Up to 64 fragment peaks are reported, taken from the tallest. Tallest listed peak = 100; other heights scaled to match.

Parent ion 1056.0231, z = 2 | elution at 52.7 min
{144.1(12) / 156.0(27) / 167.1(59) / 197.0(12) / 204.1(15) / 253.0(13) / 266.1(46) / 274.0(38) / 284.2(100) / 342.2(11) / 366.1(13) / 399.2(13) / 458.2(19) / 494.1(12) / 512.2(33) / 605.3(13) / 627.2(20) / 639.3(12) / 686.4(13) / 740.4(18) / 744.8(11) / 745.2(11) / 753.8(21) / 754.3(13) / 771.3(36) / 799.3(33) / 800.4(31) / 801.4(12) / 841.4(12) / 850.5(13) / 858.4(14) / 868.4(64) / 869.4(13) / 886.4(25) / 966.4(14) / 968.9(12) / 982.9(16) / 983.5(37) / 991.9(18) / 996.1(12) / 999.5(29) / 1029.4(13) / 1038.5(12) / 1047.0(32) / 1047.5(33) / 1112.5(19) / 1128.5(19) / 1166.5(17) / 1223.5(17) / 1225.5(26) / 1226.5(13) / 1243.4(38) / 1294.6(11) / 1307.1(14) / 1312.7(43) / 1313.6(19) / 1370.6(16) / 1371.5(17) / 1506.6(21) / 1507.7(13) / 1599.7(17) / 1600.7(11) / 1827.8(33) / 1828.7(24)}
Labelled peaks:
mz,ion
266.1,y2-H2O
284.2,y2
399.2,y3
458.2,b4
494.1,y4-H2O
512.2,y4
605.3,b5
627.2,y5
686.4,b11²⁺
740.4,y6
753.8,y12²⁺
771.3,a6
799.3,b6
850.5,y7-H2O
858.4,a7
868.4,y7
886.4,b7
966.4,y8-NH3
982.9,b16²⁺
983.5,y8
999.5,b8
1047.0,precursor-H2O²⁺
1112.5,y9
1128.5,b9
1225.5,y10 or b10-H2O
1243.4,b10
1294.6,y11-H2O
1312.7,y11
1313.6,y11+i
1371.5,b11
1506.6,y12
1507.7,y12+i
1599.7,b13
1600.7,b13+i
1827.8,b15
1828.7,b15+i
First choice: LSQEFH(+57.02)SLEDKLDLDHK (prob. 90%)
PTMs: carbamidomethylation on H6
Molecular formula: C92H143N25O32
Share of listed intensity explained: 65%
Bonds covered: 13 of 16
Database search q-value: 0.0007
Neutral mass: 2110.032 Da
Order not shown by the fragments: L1-E4

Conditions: Protease used: trypsin. These are HCD spectra. Low-resolution MS/MS; allow 0.5 m/z on fragment masses.